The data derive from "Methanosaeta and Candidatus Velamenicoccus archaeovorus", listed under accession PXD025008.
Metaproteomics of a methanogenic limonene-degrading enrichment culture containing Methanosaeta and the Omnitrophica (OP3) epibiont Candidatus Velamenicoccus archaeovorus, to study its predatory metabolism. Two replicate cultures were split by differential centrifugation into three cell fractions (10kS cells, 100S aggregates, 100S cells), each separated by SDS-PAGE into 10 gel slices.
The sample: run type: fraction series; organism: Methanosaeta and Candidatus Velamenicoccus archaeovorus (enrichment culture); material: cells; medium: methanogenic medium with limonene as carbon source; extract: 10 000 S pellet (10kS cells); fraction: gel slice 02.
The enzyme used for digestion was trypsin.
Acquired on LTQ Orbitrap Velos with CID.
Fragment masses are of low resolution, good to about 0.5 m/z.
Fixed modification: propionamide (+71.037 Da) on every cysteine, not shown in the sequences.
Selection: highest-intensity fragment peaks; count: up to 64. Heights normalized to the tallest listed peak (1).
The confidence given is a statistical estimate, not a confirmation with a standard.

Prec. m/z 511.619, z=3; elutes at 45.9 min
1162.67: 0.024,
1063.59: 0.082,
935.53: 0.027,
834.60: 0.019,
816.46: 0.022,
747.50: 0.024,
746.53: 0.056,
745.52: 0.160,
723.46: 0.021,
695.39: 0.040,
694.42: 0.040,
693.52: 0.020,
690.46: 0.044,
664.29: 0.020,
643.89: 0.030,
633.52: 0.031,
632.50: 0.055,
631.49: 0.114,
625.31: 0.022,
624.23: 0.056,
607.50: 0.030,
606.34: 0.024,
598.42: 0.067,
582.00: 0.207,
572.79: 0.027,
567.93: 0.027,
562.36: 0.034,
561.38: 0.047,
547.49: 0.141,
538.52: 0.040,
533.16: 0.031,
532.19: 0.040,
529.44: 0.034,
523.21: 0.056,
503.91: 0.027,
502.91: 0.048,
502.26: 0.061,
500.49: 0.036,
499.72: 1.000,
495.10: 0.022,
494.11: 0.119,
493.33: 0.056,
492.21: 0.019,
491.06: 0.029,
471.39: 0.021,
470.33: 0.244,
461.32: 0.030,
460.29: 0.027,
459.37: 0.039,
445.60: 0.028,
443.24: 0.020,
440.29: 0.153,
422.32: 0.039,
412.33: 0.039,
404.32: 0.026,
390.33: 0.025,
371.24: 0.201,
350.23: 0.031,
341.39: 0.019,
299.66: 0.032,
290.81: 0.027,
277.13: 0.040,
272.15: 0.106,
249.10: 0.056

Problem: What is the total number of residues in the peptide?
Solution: Length: 15 residues.

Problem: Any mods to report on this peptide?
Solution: Modifications to report: none.

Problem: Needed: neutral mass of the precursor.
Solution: It comes to 1531.835 Da, via (m/z − 1.00728) × 3.

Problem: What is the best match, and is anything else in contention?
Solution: LGLGVSYGSTQVVPR
Confidence: 99%

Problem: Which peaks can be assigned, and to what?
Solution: y2 272.15 | y3 371.24 | y4 470.33 | y5 598.42 | y5++ 299.66 | y6++ 350.23 | y10++ 547.49 | b4 341.39 | b5 440.29 | b7 690.46 | b10 935.53 | b11 1063.59 | b12 1162.67 | b12++ 582.00 | b13++ 631.49 | b9-H2O 816.46 | a5 412.33 | y4 isotope 471.39

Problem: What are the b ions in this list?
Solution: b4, b5, b7, b10, b11, b12 and b13.

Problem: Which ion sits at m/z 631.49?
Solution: The peak at m/z 631.49 is assigned to b13++, which represents the first 13 residues (LGLGVSYGSTQVV), charge 2+.

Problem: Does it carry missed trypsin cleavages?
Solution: None present.

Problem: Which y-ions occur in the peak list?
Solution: y2, y3, y4, y5, y6 and y10.